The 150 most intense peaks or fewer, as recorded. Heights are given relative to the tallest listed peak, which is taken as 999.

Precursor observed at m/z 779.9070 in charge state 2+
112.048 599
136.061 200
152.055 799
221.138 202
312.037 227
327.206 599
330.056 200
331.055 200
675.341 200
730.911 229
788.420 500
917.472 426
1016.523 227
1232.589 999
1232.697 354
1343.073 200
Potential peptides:
1. TPKDTVEIQGEVDK: fairly high
Mods: none
Molecular formula: C66H111N17O26
Bond coverage: 5 of 13
Measured neutral mass: 1557.799 Da
Termini: one end was not made by the enzyme
Marked peaks:
327.21 → b3
675.34 → y6
788.42 → y7
917.47 → y8
1016.52 → y9
1232.59 → y11

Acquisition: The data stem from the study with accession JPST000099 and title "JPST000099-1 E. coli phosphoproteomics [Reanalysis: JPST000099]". This sample is of Escherichia coli origin. Recorded for this sample: extract: phosphopeptide enrichment. Protein cleavage by trypsin. Acquired on TripleTOF 5600.